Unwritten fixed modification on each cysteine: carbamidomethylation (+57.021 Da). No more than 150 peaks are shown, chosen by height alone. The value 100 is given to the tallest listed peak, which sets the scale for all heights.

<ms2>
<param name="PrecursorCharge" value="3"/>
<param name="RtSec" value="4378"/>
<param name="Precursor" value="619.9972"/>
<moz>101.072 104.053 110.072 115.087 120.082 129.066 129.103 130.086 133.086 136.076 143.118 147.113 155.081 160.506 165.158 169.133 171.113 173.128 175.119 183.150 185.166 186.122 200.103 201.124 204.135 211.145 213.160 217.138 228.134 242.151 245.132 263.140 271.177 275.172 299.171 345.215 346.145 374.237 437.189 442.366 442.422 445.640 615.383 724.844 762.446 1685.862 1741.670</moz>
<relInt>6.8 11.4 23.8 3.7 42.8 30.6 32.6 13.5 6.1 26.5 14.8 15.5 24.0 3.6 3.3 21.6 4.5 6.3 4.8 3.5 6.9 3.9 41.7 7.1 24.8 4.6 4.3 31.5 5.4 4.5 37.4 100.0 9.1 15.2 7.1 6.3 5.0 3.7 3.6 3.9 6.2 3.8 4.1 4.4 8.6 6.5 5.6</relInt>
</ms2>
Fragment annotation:
  147.11 y1 +K
  204.14 y2 +G
  275.17 y3 +A
  374.24 y4 +V
  615.38 y7 +AGL
  762.45 y8 +F
  129.07 b2 +AG
  200.10 b3 +A
  299.17 b4 +V
  129.10 y1-18
  130.09 y1-17
  186.12 y2-18
  101.07 a2
  271.18 a4
  228.13 int(GAV)
  242.15 int(AGL)
  346.15 int(MVD)
  104.05 immonium M
  110.07 immonium H
  120.08 immonium F
Plausible peptides:
1. AGAVLMVDMAHFAGLVAGK - 99%
Modified residues: none
Formula: C83H136N22O22S2
Monoisotopic mass: 1856.9641 Da
Error: +3.1 ppm
Bond coverage: 9 of 18
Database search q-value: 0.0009
Protein match: Serine hydroxymethyltransferase (glyA, A0A0B7GS79)
Protein positions: 249-267
Measured neutral mass: 1856.970 Da
Order not shown by the fragments: A1-G2, L5-H11, A13-L15

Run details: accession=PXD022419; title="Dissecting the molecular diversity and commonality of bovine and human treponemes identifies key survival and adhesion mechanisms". Sample details: material: cell pellet. Protease for the digest: trypsin. The mass spectrometer used for acquisition was Q Exactive.